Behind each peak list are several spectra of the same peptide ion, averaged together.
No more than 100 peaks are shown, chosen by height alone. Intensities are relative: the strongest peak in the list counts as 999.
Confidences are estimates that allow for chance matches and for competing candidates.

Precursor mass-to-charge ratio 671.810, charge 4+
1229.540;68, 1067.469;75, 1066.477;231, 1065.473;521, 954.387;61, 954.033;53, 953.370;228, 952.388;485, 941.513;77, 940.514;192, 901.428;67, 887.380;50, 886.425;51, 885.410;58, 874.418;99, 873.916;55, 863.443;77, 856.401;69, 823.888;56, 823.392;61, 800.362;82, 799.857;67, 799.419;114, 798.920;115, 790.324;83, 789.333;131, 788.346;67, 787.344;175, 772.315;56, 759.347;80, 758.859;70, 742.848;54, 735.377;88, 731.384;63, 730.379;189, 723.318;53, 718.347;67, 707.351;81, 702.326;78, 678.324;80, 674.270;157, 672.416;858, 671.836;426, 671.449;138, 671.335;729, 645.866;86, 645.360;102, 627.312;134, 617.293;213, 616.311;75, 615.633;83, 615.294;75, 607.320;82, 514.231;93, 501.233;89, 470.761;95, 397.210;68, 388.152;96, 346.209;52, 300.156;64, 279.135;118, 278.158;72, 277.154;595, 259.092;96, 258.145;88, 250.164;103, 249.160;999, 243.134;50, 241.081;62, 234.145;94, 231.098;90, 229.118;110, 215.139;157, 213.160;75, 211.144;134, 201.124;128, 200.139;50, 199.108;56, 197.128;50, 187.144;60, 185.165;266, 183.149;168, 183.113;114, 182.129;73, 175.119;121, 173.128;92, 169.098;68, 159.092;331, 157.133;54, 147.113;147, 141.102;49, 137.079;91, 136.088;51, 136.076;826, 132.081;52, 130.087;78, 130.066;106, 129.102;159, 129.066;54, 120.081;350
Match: ADFTFVC[Carbamidomethyl]PTELGDVADHYEELQK
Conf.: probable, 90%
Alternatives: n/a
Mods: carbamidomethylation on C7
Elemental formula: C119H174N28O41S
Calculated monoisotopic mass: 2683.2112 Da
Cleavages seen: 5 of 22
Source protein: Alkyl hydroperoxide reductase C (ahpC, P0AE08)
Taxon: Escherichia coli
Order not fixed by the main ion series: A1-C7, E10-L11, G12-Q22
Peaks accounted for: 120.081 is Imm-F; 129.102 is y1-H2O; 130.087 is y1-NH3; 136.076 is Imm-Y; 137.079 is Imm-Y isotope; 147.113 is y1; 258.145 is y2-NH3; 615.294 is y16³⁺; 615.633 is y16³⁺ isotope; 702.326 is y12²⁺; 823.392 is y14²⁺; 823.888 is y14²⁺ isotope; 873.916 is y15²⁺; 874.418 is y15²⁺ isotope

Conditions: Derived from Escherichia coli. Tandem mass spectra were obtained by HCD.